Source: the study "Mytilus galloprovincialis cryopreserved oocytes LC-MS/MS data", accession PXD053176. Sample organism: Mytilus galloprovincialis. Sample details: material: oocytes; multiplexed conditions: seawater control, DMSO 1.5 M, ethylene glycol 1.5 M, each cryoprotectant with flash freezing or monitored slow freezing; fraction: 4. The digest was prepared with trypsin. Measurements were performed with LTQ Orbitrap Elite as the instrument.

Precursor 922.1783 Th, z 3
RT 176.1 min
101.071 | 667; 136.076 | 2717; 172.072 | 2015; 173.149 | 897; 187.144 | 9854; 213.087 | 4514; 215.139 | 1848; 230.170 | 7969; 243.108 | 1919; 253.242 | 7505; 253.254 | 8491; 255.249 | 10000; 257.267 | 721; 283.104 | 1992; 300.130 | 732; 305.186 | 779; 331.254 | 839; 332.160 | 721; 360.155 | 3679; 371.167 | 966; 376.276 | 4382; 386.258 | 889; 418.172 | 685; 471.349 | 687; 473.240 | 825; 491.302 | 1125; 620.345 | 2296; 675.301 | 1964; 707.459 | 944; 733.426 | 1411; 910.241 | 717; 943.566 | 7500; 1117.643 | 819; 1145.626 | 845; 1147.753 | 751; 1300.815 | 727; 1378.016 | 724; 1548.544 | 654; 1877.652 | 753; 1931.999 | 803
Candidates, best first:
- TIGNAGYPDFISDIK(tmt)PILEDK(tmt) (fairly confident, 90%)
Mods: a TMT 6/10/11-plex tag on K15 and a TMT 6/10/11-plex tag on K21; Matched intensity: 51%; Bonds covered: 8 of 20; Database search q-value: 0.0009; From protein: Vitellogenin (MGAL_10B083961, A0A8B6F3S5); Position in protein: 581-601; Species: Mytilus galloprovincialis; Residues whose order the peaks leave open: T1-I2, G3-D13, P16-I17
Peak assignments: 136.076: imm. Y; 187.144: a2; 215.139: b2; 230.170: intact tag; 243.108: int GNA; 300.130: int GNAG; 360.155: int PDF; 376.276: y1; 473.240: int PDFI; 491.302: y2; 620.345: y3; 675.301: int PDFISD; 707.459: y8²⁺; 733.426: y4; 943.566: y6; 1300.815: y7